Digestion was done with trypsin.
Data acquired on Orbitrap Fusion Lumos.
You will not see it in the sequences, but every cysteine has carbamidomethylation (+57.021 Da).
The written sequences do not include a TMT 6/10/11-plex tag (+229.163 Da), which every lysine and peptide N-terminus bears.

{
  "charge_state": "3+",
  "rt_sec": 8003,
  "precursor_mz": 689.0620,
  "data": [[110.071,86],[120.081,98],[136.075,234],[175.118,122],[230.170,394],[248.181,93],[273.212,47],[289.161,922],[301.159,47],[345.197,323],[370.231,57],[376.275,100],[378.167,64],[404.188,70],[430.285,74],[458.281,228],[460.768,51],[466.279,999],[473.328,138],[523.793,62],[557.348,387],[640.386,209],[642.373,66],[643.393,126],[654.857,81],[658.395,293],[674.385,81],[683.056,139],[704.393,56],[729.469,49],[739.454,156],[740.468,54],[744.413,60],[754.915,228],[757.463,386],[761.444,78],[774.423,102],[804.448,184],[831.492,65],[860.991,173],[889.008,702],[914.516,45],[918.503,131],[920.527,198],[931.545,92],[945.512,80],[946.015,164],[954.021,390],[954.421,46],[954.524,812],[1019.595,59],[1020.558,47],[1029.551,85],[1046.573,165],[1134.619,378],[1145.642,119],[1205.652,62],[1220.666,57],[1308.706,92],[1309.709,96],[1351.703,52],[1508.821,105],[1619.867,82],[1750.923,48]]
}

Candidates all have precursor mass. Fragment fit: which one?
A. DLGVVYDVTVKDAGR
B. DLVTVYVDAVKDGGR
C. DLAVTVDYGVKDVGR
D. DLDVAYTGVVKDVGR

B (DLVTVYVDAVKDGGR). How many b and y ions does each candidate match? 6 for A, 27 for B, 6 for C and 6 for D.

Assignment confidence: secure, 99%
Marked peaks: imm(Y) 136.08; y1 175.12; tag ion 230.17; y3 289.16; b1 345.20; internal YVD 378.17; y4 404.19; a2 430.29; b2 458.28; y7++ 466.28; y8++ 523.79; b3 557.35; b4-H2O 640.39; internal DAVK 643.39; y10++ 654.86; b4 658.40; p-H2O+++ 683.06; y11++ 704.39; a5 729.47; b5-H2O 739.45; y5-NH3 744.41; y12++ 754.92; b5 757.46; y5 761.44; y13++ 804.45; b11++ 831.49; y14++ 860.99; b12++ 889.01; y7-NH3 914.52; b6 920.53; y7 931.55; b7 1019.60; y8-NH3 1029.55; y8 1046.57; b8 1134.62; y9 1145.64; b9 1205.65; y10 1308.71; y10 iso1 1309.71; y12 1508.82